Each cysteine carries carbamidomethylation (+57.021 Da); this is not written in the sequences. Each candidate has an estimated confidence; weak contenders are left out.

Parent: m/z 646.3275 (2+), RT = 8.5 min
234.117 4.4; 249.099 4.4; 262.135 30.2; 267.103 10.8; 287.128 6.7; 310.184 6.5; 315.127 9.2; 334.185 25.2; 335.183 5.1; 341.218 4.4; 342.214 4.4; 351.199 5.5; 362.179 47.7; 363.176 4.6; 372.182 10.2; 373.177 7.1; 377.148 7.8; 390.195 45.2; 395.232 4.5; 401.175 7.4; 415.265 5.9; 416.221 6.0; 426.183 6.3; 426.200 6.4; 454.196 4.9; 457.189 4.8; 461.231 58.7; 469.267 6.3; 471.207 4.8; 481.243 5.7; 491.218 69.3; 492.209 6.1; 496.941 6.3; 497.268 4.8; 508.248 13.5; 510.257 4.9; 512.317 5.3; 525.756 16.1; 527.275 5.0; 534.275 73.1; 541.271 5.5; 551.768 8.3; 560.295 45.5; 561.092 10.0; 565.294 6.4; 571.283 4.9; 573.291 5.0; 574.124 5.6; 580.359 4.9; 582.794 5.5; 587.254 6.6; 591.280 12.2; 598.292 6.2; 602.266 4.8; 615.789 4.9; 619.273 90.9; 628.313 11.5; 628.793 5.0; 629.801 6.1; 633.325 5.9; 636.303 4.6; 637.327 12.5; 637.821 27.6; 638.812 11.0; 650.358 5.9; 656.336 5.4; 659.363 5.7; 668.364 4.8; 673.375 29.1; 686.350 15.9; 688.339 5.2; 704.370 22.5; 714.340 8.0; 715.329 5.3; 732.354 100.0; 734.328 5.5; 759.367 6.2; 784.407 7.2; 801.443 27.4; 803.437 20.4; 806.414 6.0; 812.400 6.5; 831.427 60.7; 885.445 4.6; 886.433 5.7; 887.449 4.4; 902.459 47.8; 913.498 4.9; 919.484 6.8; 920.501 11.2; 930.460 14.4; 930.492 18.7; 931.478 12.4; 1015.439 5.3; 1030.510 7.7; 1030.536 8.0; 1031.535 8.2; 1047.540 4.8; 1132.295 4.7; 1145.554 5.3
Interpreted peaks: 262.135: y2; 315.127: int AQD; 334.185: a3; 341.218: int QLV; 362.179: b3; 372.182: y3-H2O; 373.177: y3-NH3; 390.195: y3; 416.221: b7++; 461.231: y4; 491.218: b4; 508.248: int LHEQ; 525.756: y9-NH3++; 534.275: y9++; 560.295: y5; 573.291: b10++; 591.280: a5; 602.266: b5-NH3; 619.273: b5; 637.327: precursor-H2O++; 637.821: precursor-NH3++; 673.375: y6; 704.370: a6; 714.340: b6-H2O; 715.329: b6-NH3; 732.354: b6; 784.407: y7-NH3; 801.443: y7; 803.437: a7; 831.427: b7; 885.445: b8-NH3; 902.459: b8; 930.492: y8; 1030.536: b9; 1031.535: b9 isotope; 1145.554: b10
Peptide: [-18.0106]-ELHEQLVAQDK
Posterior probability: 75%
Alternative assignments: n/a
Observed mass: 1290.640 Da

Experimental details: Sample details: organism: Macaca fascicularis; material: sperm. The peptides result from digestion with trypsin. These spectra were measured on timsTOF Pro.